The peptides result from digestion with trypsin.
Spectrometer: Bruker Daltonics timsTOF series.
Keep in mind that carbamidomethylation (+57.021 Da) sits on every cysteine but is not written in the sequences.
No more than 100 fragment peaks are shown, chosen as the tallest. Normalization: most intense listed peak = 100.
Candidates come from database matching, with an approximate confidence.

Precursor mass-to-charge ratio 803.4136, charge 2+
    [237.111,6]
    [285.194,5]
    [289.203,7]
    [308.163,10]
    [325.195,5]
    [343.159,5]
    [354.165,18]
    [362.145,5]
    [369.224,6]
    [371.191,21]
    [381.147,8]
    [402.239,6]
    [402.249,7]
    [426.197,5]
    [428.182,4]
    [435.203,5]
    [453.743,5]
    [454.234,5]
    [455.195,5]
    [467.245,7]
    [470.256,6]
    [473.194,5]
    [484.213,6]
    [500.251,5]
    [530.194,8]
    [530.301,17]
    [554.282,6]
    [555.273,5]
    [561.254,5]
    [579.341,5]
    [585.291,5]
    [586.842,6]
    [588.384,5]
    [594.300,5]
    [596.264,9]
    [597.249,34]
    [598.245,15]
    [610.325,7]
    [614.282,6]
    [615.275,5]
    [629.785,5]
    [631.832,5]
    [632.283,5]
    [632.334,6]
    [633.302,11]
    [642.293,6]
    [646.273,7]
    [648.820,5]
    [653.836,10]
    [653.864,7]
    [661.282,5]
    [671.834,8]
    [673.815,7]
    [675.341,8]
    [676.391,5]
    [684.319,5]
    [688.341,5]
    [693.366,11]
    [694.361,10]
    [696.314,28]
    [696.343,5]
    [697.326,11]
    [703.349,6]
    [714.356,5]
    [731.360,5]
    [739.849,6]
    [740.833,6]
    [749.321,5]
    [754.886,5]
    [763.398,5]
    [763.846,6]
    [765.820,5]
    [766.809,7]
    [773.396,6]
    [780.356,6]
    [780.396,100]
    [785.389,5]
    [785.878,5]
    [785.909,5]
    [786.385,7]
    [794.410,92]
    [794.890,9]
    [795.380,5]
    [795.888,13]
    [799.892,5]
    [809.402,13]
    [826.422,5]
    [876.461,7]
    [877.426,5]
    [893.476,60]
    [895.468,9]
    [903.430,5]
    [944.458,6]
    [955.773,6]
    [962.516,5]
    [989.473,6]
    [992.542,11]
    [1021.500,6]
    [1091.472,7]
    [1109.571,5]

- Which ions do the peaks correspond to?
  {"343.16": "QDV internal", "354.17": "b3-NH3", "371.19": "b3", "402.25": "y3", "530.30": "y4", "554.28": "y9++", "596.26": "b5-H2O", "597.25": "b5-NH3", "614.28": "b5", "693.37": "y5", "696.31": "b6-NH3", "780.40": "y6", "794.41": "precursor-H2O++", "794.89": "precursor-NH3++", "809.40": "b7-NH3", "826.42": "b7", "876.46": "y7-NH3", "893.48": "y7", "895.47": "b8-H2O", "992.54": "y8"}

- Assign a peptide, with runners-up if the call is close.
  QLEQDVLSYQNLR
Estimated confidence: 99%

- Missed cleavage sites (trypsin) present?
  Missed sites: 0.